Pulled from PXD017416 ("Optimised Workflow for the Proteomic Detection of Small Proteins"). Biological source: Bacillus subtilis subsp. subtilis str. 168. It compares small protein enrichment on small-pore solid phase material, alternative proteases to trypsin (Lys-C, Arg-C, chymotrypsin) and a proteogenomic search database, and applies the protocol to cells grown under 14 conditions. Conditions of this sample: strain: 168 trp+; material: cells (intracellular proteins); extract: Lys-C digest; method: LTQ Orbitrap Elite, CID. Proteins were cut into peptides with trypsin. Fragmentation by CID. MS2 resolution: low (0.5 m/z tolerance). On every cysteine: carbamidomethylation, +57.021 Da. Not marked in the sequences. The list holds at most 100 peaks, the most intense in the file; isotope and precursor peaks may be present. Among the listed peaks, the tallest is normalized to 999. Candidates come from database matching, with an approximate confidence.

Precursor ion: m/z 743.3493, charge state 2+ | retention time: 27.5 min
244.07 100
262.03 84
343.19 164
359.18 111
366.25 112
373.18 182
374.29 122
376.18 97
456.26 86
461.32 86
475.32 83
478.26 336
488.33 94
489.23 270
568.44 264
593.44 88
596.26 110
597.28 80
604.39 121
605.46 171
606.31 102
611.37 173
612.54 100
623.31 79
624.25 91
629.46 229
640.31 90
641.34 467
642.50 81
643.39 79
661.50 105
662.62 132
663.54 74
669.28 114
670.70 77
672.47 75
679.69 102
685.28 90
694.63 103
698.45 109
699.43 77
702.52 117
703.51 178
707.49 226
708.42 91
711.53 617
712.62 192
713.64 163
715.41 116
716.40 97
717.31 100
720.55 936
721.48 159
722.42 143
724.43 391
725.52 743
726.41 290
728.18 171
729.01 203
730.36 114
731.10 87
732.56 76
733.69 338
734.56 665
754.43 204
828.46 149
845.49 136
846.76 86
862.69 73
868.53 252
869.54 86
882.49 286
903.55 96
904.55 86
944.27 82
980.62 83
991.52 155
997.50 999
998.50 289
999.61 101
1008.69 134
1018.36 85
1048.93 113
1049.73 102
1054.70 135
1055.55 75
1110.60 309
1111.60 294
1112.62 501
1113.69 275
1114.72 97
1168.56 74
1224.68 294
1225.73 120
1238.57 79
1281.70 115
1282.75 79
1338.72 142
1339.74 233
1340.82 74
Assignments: b(2)-H2O 244.07; b(2) 262.03; b(3)-NH3 or y(3)-H2O 359.18; b(3) 376.18; a(4) or y(4)-NH3 461.32; y(4) 478.26; b(4) 489.23; y(5)-H2O 623.31; y(5) 641.34; y(5) isotope 642.50; precursor-H2O++ 734.56; y(6) 754.43; b(7) 845.49; y(7) 882.49; y(8) 997.50; y(8) isotope 998.50; y(9) 1110.60; y(10) 1224.68; y(10) isotope 1225.73; b(10) 1238.57; y(11) 1338.72; b(11) 1339.74; b(11) isotope 1340.82
Shortlist:
  M(ox)NNIDQLYTETK, probability 99%
PTMs: oxidation on M1
Chemical formula: C62H100N16O24S
Calculated monoisotopic mass: 1484.6817 Da
Mass error: +1.6 ppm
Intensity explained: 31%
Cleavages seen: 10 of 11
Taxon: Bacillus subtilis